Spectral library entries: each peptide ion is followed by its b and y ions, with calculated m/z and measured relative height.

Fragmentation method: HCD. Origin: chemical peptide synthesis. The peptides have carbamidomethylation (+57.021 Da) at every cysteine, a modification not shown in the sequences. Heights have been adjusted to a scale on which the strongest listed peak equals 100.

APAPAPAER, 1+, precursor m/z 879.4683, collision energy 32
169.097[29] [b2]
175.119[100] [y1]
240.134[19] [b3]
337.187[60] [b4]
408.224[66] [b5]
472.251[60] [y4]
576.314[15] [b7]
640.341[76] [y6]
705.357[39] [b8]
711.378[37] [y7]
808.431[19] [y8]

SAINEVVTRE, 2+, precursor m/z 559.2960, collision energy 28
148.060[9] [y1]
159.076[51] [b2]
272.160[45] [b3]
304.162[20] [y2]
386.203[14] [b4]
405.209[53] [y3]
423.719[9] [y7 2+]
480.261[29] [y8 2+]
485.769[6] [b9 2+]
504.278[100] [y4]
515.246[18] [b5]
515.780[1] [y9 2+]
603.346[71] [y5]
614.314[6] [b6]
713.383[2] [b7]
732.389[42] [y6]
846.432[97] [y7]
959.516[16] [y8]

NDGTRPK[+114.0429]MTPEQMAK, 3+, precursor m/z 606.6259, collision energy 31
147.113[11] [y1]
218.150[10] [y2]
230.077[23] [b2]
287.099[3] [b3]
349.190[8] [y3]
352.176[25] [y6 2+]
402.700[5] [y7 2+]
477.249[8] [y4]
544.247[5] [b5]
589.289[11] [y9 2+]
606.292[29] [y5]
637.815[15] [y10 2+]
703.344[75] [y6]
715.866[14] [y11 2+]
735.344[4] [b12 2+]
766.390[17] [y12 2+]
794.900[100] [y13 2+]
804.392[14] [y7]
852.414[45] [y14 2+]
935.432[10] [y8]

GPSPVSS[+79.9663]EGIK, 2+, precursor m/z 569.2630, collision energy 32
147.113[33] [y1]
155.081[97] [b2]
242.114[80] [b3]
260.197[4] [y2]
317.218[11] [y3]
438.235[5] [b5]
446.261[10] [y4]
448.710[99] [y8 2+]
492.226[6] [y9 2+]
613.259[4] [y5]
700.291[20] [y6]
896.412[100] [y8]
983.445[31] [y9]

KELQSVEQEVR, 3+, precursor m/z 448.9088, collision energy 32
175.119[27] [y1]
250.147[3] [b4 2+]
258.145[6] [b2]
274.187[37] [y2]
293.663[2] [b5 2+]
371.229[11] [b3]
403.230[23] [y3]
499.287[10] [b4]
531.289[58] [y4]
586.320[30] [b5]
660.331[100] [y5]
685.388[9] [b6]
759.400[8] [y6]
814.430[3] [b7]
846.432[5] [y7]

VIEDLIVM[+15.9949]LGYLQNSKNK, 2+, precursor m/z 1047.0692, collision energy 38
147.113[2] [y1]
213.160[64] [b2]
261.156[21] [y2]
342.202[26] [b3]
389.251[10] [y3]
457.229[100] [b4]
476.283[19] [y4]
526.280[2] [y9 2+]
570.313[51] [b5]
590.326[28] [y5]
683.397[11] [b6]
718.384[19] [y6]
782.466[3] [b7]
831.468[23] [y7]
994.532[9] [y8]
1051.553[40] [y9]
1164.637[23] [y10]
1311.673[14] [y11]
1410.741[11] [y12]

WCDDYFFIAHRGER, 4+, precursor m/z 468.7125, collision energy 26
175.119[4] [y1]
280.160[1] [y7 3+]
327.675[5] [y5 2+]
329.182[6] [y8 3+]
347.117[3] [b2]
363.194[29] [y6 2+]
378.205[4] [y9 3+]
419.736[51] [y7 2+]
462.144[2] [b3]
493.270[100] [y8 2+]
562.588[4] [y13 3+]
566.804[28] [y9 2+]
577.171[9] [b4]
648.336[3] [y10 2+]
705.849[3] [y11 2+]
740.234[10] [b5]
763.363[2] [y12 2+]
887.303[4] [b6]

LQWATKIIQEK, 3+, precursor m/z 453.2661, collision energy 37
147.113[52] [y1]
242.150[82] [b2]
276.155[56] [y2]
379.742[13] [y6 2+]
404.214[44] [y3]
428.229[4] [b3]
430.266[14] [y7 2+]
465.785[13] [y8 2+]
517.298[100] [y4]
558.824[5] [y9 2+]
630.382[83] [y5]
758.477[39] [y6]
841.493[6] [b7]
859.525[41] [y7]
930.562[33] [y8]